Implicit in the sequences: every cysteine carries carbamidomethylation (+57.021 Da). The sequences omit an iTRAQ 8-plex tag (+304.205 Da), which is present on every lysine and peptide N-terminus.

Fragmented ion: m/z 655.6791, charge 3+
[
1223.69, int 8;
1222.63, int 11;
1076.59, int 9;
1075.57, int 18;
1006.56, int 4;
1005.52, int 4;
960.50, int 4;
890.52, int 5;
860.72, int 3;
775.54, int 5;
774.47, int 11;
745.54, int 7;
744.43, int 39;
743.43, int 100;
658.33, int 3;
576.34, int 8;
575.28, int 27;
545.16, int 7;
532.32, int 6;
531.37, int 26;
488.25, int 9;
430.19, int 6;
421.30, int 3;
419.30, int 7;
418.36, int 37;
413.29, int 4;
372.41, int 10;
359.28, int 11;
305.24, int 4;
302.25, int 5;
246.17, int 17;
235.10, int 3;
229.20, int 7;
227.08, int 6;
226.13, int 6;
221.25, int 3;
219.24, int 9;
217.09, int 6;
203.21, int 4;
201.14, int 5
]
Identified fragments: 229.20: y2-NH3, 246.17: y2, 359.28: y3, 372.41: y7++, 418.36: b1, 419.30: b1 M+1, 488.25: y4, 531.37: b2, 532.32: b2 M+1, 575.28: y5, 576.34: y5 M+1, 743.43: y7, 744.43: y7 M+1, 774.47: b4 or y14++, 860.72: b13++, 890.52: y8, 960.50: b6, 1005.52: y9, 1075.57: b7, 1076.59: b7 M+1, 1222.63: b8, 1223.69: b8 M+1
Proposed sequence: ILDQGEDFPASELAR (99%)
Elemental formula: C79[13C]7H137N22[15N]O29; Precursor error: -0.2 ppm; Bond coverage: 9 of 14; Measured neutral mass: 1964.015 Da; Order not shown by the fragments: D3-E6, P9-A10, A14-R15

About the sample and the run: Source species: Rattus rattus. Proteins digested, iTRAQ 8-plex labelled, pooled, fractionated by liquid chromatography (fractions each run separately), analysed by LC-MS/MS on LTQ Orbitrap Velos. Experimental condition: material: INS-1E insulinoma cells; strain: INS-1E. The proteins underwent trypsin digestion. The instrument in this experiment was LTQ Orbitrap Velos; ions were fragmented by CID. The fragment scans are low resolution (about ±0.5 m/z).